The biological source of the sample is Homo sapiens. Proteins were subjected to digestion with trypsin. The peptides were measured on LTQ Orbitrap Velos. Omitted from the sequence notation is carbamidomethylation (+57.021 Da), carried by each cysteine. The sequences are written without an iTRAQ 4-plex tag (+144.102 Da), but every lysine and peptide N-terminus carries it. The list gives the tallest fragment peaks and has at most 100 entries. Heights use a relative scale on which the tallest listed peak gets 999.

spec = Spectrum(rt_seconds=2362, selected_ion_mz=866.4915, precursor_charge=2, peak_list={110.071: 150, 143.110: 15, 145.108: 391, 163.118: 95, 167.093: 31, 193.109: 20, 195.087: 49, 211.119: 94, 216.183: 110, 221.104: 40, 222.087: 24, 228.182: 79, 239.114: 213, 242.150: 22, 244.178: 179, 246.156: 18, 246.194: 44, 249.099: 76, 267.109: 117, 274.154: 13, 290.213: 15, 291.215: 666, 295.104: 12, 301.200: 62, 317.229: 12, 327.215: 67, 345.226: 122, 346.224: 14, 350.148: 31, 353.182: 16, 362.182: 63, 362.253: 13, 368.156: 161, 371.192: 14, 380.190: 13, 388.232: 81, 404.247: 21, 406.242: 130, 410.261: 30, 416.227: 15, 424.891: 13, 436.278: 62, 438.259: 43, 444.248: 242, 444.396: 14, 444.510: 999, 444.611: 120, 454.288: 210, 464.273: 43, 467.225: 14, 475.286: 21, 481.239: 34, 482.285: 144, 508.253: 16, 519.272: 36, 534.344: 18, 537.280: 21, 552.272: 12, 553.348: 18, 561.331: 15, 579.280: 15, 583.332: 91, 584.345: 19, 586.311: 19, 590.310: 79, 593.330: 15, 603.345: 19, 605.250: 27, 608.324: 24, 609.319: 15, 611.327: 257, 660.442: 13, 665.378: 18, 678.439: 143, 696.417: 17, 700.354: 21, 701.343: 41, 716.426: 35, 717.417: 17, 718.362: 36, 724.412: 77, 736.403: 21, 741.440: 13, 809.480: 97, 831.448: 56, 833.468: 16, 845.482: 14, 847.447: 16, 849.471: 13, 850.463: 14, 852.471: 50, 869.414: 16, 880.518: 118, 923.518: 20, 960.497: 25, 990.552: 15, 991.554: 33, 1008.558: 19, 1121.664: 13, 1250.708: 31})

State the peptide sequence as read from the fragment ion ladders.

The precursor at m/z 866.4915 with charge 2+ has a neutral mass of 1730.968 Da.

y-ion series, C-terminus onward, starting at 19.018 (water plus a proton):
y1 291.215: +272.197 = K(+144.10)
y2 406.242: +115.027 = D
y3 678.439: +272.197 = K(+144.10)
y4 809.480: +131.041 = M
y5 880.518: +71.038 = A
y7 1121.664: +241.146 = tentatively L/I + Q, order unknown
y8 1250.708: +129.044 = E
Step from the last y ion to MH+: 481.27 = a gap of unknown composition

With a proton (1.007) as the starting point, the b ladder from the N-terminus reads:
b1 244.178: +243.171 = V with the terminal +144.10
b2 345.226: +101.048 = T
b3 482.285: +137.059 = H
b4 611.327: +129.042 = E
b5 724.412: +113.085 = L/I
b6 852.471: +128.059 = Q

The peptide VTHELQAMKDK is the match, with a theoretical mass of 1730.971 Da. Caveat: nothing in these steps tells L from I.

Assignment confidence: 99%
Assigned peaks: 291.215 y1; 406.242 y2; 678.439 y3; 809.480 y4; 880.518 y5; 1121.664 y7; 561.331 y7++; 1250.708 y8; 244.178 b1; 345.226 b2; 482.285 b3; 611.327 b4; 724.412 b5; 852.471 b6; 388.232 y2-H2O; 991.554 y6-NH3; 327.215 b2-H2O; 464.273 b3-H2O; 216.183 a1; 317.229 a2; 454.288 a3; 583.332 a4; 696.417 a5; 211.119 int(TH-CO); 221.104 int(TH-H2O); 239.114 int(TH); 242.150 int(LQ); 249.099 int(HE-H2O); 267.109 int(HE); 350.148 int(THE-H2O); 353.182 int(ELQ-H2O); 362.182 int(HEL-H2O); 368.156 int(THE); 371.192 int(ELQ); 380.190 int(HEL); 404.247 int(MK); 475.286 int(AMK); 481.239 int(THEL); 508.253 int(HELQ); 519.272 int(MKD); 590.310 int(AMKD); 603.345 int(QAMK); 110.071 Imm-H; 145.108 tag ion; 346.224 b2 iso1; 584.345 a4 iso1